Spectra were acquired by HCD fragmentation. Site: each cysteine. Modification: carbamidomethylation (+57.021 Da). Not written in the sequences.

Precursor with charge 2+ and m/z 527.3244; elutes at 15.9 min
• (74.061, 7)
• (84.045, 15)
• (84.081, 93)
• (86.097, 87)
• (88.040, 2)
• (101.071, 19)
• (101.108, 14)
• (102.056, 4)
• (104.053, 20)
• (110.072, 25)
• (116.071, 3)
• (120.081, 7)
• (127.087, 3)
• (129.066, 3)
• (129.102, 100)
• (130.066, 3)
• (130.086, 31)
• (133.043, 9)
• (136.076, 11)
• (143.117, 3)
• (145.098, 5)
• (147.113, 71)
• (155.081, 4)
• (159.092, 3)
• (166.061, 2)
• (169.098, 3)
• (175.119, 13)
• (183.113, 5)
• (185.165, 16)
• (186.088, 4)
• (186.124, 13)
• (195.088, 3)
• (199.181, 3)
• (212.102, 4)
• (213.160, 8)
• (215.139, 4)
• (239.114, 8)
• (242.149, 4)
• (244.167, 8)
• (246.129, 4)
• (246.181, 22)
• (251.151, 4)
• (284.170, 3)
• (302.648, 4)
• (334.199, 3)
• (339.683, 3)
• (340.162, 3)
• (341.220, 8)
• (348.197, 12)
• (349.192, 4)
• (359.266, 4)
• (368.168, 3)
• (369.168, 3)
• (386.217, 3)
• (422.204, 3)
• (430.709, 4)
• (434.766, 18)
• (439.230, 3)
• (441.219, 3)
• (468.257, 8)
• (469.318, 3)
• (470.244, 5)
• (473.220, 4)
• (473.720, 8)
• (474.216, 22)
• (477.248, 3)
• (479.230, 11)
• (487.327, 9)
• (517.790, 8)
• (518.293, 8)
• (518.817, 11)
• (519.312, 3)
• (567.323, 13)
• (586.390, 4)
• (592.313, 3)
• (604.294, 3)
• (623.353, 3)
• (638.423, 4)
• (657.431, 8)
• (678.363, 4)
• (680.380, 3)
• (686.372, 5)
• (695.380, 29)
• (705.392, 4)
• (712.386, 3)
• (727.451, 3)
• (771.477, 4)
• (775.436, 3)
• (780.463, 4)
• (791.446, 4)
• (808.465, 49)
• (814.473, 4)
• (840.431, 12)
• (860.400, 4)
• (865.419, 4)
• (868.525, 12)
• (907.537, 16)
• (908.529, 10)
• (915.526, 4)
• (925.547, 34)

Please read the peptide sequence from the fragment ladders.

Neutral precursor mass: 1052.634 Da, from m/z 527.3244 at charge 2+.

Start at 19.018 (water plus a proton) and follow the y series from the C-terminus:
y1 147.113: +128.095 = K
y2 246.181: +99.068 = V
y3 359.266: +113.085 = L/I
y4 487.327: +128.061 = Q
y5 586.390: +99.063 = V
y6 657.431: +71.041 = A
y7 771.477: +114.046 = N
y8 868.525: +97.048 = P
y9 925.547: +57.022 = G
The gap from the last y ion to the whole peptide (MH+) is 128.09, which corresponds to K

Starting from a proton (1.007), the b series reads from the N-terminus:
b2 186.124: +185.117 = a gap that could be G + K
b(n) 468.257: +282.133 = residues left unassigned
b(n) 567.323: +99.066 = V
b(n) 695.380: +128.057 = Q
b(n) 808.465: +113.085 = L/I
b(n) 907.537: +99.072 = V
Step from the final b ion to the whole peptide (MH+ - H2O): 128.09 = K

The matching peptide is KGPNAVQLVK; 1052.634 Da is its calculated mass. The mass differences alone cannot distinguish L from I.

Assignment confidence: 99%
Interpreted peaks: imm(Q-NH3) (84.045), imm(K-NH3) (84.081), imm(L/I) (86.097), imm(Q) (101.071), a1 (101.108), int(GP-CO) (127.087), y1-H2O (129.102), y1-NH3 (130.086), y1 (147.113), int(GP) (155.081), b2-NH3 (169.098), int(LV-CO) (185.165), int(NA) (186.088), b2 (186.124), int(PN) (212.102), int(LV) (213.160), int(QL) (242.149), y2 (246.181), b6++ (284.170), b7-NH3++ (339.683), int(GPNA) (340.162), int(VQL) (341.220), b7++ (348.197), y3 (359.266), y8++ (434.766), b5 (468.257), y4 (487.327), parent-NH3++ (518.817), b6 (567.323), y5 (586.390), int(PNAVQL) (623.353), y6 (657.431), b7-NH3 (678.363), b7 (695.380), y7 (771.477), b8-NH3 (791.446), b8 (808.465), y8 (868.525), b9 (907.537), y9-NH3 (908.529), y9 (925.547)